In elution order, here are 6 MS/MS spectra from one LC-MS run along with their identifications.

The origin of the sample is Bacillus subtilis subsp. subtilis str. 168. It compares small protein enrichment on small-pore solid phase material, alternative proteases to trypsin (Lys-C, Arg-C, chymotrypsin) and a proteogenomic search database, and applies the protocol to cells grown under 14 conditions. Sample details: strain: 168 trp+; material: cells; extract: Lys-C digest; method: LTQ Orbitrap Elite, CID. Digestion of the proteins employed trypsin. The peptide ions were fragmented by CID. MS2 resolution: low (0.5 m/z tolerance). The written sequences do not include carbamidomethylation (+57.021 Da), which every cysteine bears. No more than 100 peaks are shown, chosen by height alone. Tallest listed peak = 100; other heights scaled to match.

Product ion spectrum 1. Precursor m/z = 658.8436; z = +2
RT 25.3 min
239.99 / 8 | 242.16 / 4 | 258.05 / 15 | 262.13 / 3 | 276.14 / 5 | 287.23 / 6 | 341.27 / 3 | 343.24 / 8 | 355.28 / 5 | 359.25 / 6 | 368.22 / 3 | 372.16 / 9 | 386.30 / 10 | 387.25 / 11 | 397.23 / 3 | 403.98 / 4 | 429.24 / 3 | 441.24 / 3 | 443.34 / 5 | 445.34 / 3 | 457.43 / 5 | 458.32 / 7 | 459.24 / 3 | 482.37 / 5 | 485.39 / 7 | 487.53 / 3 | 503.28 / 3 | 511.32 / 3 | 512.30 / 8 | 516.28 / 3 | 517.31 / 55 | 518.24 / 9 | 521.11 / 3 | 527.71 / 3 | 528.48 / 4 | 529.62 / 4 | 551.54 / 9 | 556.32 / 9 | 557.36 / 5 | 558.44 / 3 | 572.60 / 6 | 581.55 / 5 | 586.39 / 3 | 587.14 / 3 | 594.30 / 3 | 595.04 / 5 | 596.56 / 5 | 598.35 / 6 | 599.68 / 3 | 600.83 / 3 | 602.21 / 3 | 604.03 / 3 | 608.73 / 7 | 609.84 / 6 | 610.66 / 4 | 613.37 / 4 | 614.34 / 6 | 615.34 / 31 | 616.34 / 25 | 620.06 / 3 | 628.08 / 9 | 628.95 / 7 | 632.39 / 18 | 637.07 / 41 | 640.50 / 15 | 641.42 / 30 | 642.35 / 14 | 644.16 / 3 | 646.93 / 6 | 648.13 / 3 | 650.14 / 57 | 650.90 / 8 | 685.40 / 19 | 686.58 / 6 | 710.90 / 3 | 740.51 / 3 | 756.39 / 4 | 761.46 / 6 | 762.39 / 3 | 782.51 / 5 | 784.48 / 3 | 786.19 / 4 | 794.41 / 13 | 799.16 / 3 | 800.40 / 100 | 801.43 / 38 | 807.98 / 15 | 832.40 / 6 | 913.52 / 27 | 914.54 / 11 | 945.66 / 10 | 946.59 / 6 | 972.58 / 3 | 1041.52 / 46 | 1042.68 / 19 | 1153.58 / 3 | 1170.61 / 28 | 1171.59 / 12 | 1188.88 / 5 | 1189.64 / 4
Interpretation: TNRLAEDIQEK, 99%
Calculated mass: 1315.6732 Da
Bonds covered: 9 of 10
From protein: UPF0478 protein YtxG (ytxG, P40779)
Residues whose order the peaks leave open: T1-N2
Peak annotations: 276.14: y2 | 355.28: b3-NH3 | 372.16: b3 | 386.30: y3-H2O | 387.25: y3-NH3 | 485.39: b4 | 517.31: y4 | 518.24: y4 iso1 | 551.54: y9^2 | 556.32: b5 | 614.34: y5-H2O | 615.34: y5-NH3 | 632.39: y5 | 650.14: precursor-H2O^2 | 685.40: b6 | 686.58: b6 iso1 | 761.46: y6 | 762.39: y6 iso1 | 782.51: b7-H2O | 800.40: b7 | 801.43: b7 iso1 | 832.40: y7 | 913.52: b8 | 914.54: b8 iso1 | 945.66: y8 | 946.59: y8 iso1 | 1041.52: b9 | 1042.68: b9 iso1 | 1153.58: b10-NH3 | 1170.61: b10 | 1171.59: b10 iso1

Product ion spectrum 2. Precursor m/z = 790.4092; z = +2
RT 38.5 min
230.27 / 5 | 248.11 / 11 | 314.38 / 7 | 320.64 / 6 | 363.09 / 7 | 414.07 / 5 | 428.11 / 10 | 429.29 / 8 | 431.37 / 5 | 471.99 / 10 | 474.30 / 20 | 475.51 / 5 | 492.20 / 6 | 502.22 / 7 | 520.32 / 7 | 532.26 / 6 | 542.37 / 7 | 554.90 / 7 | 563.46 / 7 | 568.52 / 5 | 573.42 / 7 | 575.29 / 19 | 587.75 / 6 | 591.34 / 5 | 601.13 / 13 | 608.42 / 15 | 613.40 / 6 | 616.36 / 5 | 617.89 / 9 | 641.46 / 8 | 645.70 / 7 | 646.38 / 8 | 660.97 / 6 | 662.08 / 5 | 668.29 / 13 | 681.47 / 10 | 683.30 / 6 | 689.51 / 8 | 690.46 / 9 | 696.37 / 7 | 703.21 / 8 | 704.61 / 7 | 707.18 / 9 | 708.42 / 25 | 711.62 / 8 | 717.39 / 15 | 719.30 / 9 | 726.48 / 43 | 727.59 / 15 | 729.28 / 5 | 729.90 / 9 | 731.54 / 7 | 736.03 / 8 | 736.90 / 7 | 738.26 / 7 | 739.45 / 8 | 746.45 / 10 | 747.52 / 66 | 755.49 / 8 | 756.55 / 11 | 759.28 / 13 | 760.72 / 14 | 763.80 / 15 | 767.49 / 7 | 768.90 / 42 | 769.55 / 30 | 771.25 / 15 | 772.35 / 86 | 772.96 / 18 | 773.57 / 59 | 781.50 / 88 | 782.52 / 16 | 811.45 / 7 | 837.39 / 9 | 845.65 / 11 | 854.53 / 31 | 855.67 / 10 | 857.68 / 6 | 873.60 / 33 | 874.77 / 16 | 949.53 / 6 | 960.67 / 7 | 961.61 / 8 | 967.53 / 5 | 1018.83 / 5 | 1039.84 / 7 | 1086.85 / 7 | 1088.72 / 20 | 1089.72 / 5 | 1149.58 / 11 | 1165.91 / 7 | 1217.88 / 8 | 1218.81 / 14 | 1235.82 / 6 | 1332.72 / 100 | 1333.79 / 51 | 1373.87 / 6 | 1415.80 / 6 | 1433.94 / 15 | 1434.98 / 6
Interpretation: GTVRQAIFSQEDTK, 99%
Calculated mass: 1578.8002 Da
Bonds covered: 10 of 13
From protein: Guanylate kinase (gmk, O34328)
Residues whose order the peaks leave open: G1-T2, V3-Q5
Peak annotations: 474.30: y4-H2O | 492.20: y4 | 542.37: b5 | 613.40: b6 | 689.51: y6-H2O | 690.46: y6-NH3 | 711.62: y12^2 | 726.48: b7 | 727.59: b7 iso1 | 781.50: precursor-H2O^2 | 837.39: y7-NH3 | 845.65: a8 | 854.53: y7 | 855.67: y7 iso1 | 873.60: b8 | 874.77: b8 iso1 | 949.53: y8-H2O | 960.67: b9 | 967.53: y8 | 1088.72: b10 | 1089.72: b10 iso1 | 1149.58: y10-NH3 | 1217.88: b11 | 1332.72: b12 | 1333.79: b12 iso1 | 1415.80: b13-H2O | 1433.94: b13 | 1434.98: b13 iso1

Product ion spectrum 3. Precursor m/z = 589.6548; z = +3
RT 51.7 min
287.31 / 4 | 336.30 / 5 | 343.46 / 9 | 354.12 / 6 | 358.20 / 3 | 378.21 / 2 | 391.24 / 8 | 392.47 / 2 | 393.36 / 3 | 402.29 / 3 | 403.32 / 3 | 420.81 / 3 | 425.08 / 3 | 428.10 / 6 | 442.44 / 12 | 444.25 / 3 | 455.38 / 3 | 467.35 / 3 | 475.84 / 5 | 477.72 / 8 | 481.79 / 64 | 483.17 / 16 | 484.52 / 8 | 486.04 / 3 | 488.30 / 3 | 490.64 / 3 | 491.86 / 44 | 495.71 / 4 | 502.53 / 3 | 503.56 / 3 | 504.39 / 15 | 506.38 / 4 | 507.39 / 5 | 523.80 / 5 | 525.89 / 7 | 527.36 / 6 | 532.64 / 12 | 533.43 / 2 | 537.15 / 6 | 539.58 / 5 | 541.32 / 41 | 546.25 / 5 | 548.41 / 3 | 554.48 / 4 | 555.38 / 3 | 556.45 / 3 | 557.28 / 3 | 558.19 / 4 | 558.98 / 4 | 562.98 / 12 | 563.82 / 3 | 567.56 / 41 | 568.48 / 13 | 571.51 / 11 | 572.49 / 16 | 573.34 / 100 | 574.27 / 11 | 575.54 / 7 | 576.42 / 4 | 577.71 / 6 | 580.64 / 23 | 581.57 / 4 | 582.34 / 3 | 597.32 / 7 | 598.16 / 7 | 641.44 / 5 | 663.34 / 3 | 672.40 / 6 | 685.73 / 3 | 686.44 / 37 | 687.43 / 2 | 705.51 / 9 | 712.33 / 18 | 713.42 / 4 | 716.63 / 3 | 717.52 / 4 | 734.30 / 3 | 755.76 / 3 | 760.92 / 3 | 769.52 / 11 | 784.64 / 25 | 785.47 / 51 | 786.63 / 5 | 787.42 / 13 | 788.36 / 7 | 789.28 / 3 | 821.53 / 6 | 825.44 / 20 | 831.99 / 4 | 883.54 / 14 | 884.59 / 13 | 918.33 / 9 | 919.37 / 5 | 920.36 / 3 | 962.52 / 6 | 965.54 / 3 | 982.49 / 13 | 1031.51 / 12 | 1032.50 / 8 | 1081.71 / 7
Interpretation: NDQQIRGAVVLPNGTGK, 99%
Calculated mass: 1765.9435 Da
Bonds covered: 7 of 16
From protein: Large ribosomal subunit protein uL1 (rplA, Q06797)
Residues whose order the peaks leave open: N1-D2, I5-A8, P12-K17
Peak annotations: 358.20: b3 | 442.44: b8^2 | 491.86: b9^2 | 541.32: b10^2 | 573.34: y6 | 574.27: y6 iso1 | 641.44: y13^2 | 686.44: y7 | 687.43: y7 iso1 | 705.51: y14^2 | 769.52: y15^2 | 785.47: y8 | 786.63: y8 iso1 | 883.54: b8 | 982.49: b9 | 1081.71: b10

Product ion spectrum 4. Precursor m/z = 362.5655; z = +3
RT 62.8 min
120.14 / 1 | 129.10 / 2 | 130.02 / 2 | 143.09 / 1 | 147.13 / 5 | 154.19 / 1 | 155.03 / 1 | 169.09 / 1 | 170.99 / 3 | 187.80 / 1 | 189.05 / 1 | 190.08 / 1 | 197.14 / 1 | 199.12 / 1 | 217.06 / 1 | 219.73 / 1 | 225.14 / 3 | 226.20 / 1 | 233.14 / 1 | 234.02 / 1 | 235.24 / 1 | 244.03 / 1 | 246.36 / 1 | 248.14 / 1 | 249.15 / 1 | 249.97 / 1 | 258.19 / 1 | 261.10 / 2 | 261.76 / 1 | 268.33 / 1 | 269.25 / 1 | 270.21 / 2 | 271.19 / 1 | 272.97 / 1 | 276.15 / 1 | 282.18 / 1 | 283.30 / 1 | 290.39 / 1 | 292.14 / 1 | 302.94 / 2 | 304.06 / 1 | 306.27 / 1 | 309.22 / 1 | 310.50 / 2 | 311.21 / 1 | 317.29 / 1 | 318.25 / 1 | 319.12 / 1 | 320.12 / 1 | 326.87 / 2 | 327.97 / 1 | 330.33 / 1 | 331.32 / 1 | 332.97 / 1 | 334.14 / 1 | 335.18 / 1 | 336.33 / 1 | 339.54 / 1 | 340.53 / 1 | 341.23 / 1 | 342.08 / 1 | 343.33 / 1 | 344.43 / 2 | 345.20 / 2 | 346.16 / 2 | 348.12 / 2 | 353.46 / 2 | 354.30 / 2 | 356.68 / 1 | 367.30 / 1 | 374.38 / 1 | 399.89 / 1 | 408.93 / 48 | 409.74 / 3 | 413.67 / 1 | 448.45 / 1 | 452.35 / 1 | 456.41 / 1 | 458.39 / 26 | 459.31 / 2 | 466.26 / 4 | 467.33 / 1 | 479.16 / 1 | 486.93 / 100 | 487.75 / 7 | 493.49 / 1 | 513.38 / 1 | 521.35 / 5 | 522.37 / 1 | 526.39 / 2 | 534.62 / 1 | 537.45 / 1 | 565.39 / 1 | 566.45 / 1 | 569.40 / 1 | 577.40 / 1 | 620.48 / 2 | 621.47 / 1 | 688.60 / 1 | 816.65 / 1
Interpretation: LGVPVVFARK, 99%
Calculated mass: 1084.6757 Da
Bonds covered: 6 of 9
From protein: Xanthine phosphoribosyltransferase (xpt, P42085)
Residues whose order the peaks leave open: P4-V5, F7-R9
Peak annotations: 130.02: y1-NH3 | 147.13: y1 | 170.99: b2 | 261.10: y4^2 | 270.21: b3 | 408.93: y7^2 | 458.39: y8^2 | 466.26: b5 | 467.33: b5 iso1 | 486.93: y9^2 | 521.35: y4 | 522.37: y4 iso1

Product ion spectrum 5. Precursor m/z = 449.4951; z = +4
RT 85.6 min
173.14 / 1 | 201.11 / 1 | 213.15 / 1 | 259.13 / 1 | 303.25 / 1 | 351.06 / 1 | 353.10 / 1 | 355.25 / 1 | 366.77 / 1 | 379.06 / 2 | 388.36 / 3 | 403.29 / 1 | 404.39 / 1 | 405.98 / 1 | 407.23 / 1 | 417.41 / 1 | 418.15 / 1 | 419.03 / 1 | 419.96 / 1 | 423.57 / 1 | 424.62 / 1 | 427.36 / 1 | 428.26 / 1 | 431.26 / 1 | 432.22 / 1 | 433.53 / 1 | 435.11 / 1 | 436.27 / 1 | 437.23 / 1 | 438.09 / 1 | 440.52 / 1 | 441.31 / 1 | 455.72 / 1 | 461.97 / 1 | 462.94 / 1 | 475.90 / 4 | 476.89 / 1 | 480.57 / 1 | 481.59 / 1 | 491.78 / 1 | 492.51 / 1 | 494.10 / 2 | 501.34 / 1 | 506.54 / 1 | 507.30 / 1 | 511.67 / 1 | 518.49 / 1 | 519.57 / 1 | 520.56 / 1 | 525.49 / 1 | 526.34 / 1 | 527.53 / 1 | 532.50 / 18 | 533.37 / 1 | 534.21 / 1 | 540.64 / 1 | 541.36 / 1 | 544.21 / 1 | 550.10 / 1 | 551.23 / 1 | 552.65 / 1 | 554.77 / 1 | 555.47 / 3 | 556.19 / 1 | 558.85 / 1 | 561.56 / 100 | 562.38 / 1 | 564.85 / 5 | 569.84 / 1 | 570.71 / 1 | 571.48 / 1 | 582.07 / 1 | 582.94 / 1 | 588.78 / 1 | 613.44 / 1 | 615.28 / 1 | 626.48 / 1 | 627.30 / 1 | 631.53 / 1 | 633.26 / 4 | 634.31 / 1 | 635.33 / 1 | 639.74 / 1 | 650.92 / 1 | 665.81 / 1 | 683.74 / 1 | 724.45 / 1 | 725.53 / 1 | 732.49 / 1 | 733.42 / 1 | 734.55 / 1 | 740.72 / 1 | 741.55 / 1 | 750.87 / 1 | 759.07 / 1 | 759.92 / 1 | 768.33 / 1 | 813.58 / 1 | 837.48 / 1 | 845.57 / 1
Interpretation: ISDDIIRHIVVKEEE, 99%
Calculated mass: 1793.9523 Da
Bonds covered: 3 of 14
From protein: Small ribosomal subunit protein bS6 (rpsF, P21468)
Residues whose order the peaks leave open: S2-H8, I9-V10, V11-E15
Peak annotations: 388.36: b10^3 | 475.90: b8^2 | 532.50: b9^2 or y13^3 | 561.56: y14^3 | 633.26: y5 | 634.31: y5 iso1

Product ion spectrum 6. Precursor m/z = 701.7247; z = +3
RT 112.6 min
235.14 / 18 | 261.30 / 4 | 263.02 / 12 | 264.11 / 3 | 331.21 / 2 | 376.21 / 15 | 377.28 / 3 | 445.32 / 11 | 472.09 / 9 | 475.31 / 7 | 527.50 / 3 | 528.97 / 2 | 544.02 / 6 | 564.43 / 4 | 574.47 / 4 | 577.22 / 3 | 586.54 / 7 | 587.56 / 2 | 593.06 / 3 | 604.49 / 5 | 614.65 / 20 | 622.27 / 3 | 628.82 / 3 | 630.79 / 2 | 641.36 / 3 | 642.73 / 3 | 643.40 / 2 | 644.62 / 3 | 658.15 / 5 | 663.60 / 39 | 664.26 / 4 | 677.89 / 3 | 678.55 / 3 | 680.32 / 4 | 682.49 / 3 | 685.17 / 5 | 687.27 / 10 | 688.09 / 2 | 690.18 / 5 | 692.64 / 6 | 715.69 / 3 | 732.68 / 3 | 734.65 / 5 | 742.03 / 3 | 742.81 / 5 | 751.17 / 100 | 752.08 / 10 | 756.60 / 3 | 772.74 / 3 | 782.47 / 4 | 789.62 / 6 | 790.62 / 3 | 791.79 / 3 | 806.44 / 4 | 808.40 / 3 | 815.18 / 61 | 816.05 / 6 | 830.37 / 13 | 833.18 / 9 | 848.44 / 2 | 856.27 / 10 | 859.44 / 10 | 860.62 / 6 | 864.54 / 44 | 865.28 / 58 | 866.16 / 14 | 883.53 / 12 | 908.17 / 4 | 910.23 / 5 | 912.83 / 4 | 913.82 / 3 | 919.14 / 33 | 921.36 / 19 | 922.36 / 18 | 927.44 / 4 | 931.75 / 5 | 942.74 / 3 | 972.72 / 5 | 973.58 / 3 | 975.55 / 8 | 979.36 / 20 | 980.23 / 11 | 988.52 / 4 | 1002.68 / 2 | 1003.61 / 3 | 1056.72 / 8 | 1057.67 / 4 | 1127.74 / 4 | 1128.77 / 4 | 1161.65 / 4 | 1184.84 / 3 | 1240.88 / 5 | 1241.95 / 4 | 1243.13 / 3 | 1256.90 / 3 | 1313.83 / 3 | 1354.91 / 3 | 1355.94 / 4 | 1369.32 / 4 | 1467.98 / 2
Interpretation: DFIVKPFQADRVLEAINK, 99%
Calculated mass: 2102.1524 Da
Bonds covered: 14 of 17
From protein: Chemotaxis protein CheY (cheY, P24072)
Residues whose order the peaks leave open: P6-F7, A9-D10, R11-V12
Peak annotations: 235.14: a2 | 261.30: y2 | 263.02: b2 | 376.21: b3 | 377.28: b3 iso1 | 445.32: y4 | 472.09: y8^2 | 475.31: b4 | 574.47: y5 | 614.65: y16^3 | 628.82: y11^2 | 663.60: y17^3 | 687.27: y6 | 688.09: y6 iso1 | 751.17: y13^2 | 815.18: y14^2 | 830.37: b14^2 or b7-NH3 | 864.54: y15^2 | 865.28: b15^2 | 921.36: y16^2 | 942.74: y8 | 975.55: b8 | 979.36: b17^2 | 1128.77: y10 | 1161.65: b10